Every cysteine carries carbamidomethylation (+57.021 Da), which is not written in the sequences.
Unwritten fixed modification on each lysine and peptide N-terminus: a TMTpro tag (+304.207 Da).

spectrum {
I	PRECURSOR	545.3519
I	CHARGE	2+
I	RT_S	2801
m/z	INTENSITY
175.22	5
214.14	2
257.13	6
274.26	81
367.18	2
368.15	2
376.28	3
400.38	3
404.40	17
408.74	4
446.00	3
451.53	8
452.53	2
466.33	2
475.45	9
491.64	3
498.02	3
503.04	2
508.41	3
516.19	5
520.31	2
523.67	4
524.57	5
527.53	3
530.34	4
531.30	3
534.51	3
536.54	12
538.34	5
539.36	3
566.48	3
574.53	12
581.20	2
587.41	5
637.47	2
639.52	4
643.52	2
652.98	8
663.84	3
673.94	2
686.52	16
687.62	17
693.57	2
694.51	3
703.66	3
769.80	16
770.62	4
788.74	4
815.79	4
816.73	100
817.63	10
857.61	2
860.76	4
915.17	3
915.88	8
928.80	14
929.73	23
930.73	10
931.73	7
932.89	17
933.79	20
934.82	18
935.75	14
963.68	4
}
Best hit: VAVLEVR
Est. probability: 0.95
Molecular formula: C43[13C]7H89N11[15N]2O13; Calculated monoisotopic mass: 1088.6878 Da; Error: +1.3 ppm; Explained intensity: 48%; Bonds covered: 6 of 6; Source protein: MAX gene-associated protein (MGA, Q8IWI9); Observed mass: 1088.689 Da; Order not fixed by the main ion series: none
Peaks accounted for: 175.22: y1; 274.26: y2; 404.40: b1; 475.45: b2; 536.54: precursor-H2O^2+; 574.53: b3; 686.52: y6; 687.62: b4; 816.73: b5; 817.63: b5 M+1

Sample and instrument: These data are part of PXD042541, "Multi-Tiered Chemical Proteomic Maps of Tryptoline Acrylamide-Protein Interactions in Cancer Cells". Sample source (organism): Homo sapiens. Sample details: strain: Ramos; material: cells. The sample was digested using trypsin. Fragmentation method: CID. Low-resolution MS/MS; allow 0.5 m/z on fragment masses.